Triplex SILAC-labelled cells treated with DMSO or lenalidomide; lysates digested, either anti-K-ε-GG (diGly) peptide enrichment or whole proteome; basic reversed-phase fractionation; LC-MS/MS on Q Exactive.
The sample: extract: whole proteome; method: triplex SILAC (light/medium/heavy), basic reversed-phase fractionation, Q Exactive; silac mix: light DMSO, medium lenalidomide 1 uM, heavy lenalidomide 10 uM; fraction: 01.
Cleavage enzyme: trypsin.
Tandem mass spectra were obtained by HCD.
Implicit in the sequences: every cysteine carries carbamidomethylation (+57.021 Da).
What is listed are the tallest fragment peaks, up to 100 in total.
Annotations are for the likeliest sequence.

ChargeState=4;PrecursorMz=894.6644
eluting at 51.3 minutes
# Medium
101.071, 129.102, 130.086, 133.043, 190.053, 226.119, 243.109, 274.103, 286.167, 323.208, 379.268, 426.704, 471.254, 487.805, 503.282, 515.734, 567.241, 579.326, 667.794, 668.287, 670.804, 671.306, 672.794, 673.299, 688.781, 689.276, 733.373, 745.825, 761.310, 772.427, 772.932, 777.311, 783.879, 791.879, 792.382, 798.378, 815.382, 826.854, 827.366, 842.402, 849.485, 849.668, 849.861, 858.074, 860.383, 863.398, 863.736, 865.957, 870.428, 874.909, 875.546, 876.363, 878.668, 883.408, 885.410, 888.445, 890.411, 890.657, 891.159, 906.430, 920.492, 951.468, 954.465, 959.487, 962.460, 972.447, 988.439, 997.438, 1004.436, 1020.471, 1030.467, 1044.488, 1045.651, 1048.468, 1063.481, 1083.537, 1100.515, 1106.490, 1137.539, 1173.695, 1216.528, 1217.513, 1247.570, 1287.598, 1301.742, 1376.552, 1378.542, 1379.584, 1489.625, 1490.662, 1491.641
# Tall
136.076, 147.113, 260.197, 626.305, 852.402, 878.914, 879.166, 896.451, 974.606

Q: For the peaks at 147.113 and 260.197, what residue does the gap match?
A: Observed 113.084, residue mass 113.084, matched to leucine or isoleucine (L/I).

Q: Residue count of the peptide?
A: 29 residues long.

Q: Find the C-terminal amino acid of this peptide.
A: Lysine (K)

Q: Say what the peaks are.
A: 101.07 is immonium Q, 129.10 is y_1-H2O, 130.09 is y_1-NH3, 133.04 is immonium C(cam), 136.08 is immonium Y, 147.11 is y_1, 190.05 is b_1, 260.20 is y_2, 323.21 is int. PPK, 471.25 is int. QKDV, 503.28 is y_4, 515.73 is y_8^2, 579.33 is int. PPKQQ, 688.78 is y_11^2, 733.37 is y_6, 777.31 is b_6, 791.88 is b_13^2, 792.38 is b_13^2 isotope, 826.85 is y_13^2, 858.07 is y_21^3, 870.43 is y_7, 876.36 is b_7, 878.67 is precursor-CH4SO^4, 878.91 is precursor-CH4SO^4 isotope, 879.17 is precursor-CH4SO^4 2nd isotope, 883.41 is y_14^2, 890.41 is precursor-NH3^4, 890.66 is precursor-NH3^4 isotope, 962.46 is b_16^2, 988.44 is y_16-H2O^2, 997.44 is y_16^2, 1004.44 is b_8, 1030.47 is y_8, 1216.53 is y_10, 1376.55 is y_11, 1489.63 is y_12

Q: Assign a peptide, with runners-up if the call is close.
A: [Acetyl]-M[Oxidation]DTQKDVQPPKQQPMIYICGECHTENEIK [good, 85%]; else [Acetyl]-MDTQKDVQPPKQQPM[Oxidation]IYICGECHTENEIK [speculative, 15%]
The peaks do not settle the modification site.

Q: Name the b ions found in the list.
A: b1, b6, b7, b8, b13 and b16.

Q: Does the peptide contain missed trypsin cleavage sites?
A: Number missed: 2, directly after K5 and K11.

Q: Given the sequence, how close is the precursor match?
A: m/z (calc) = 894.6623; error = +2.4 ppm.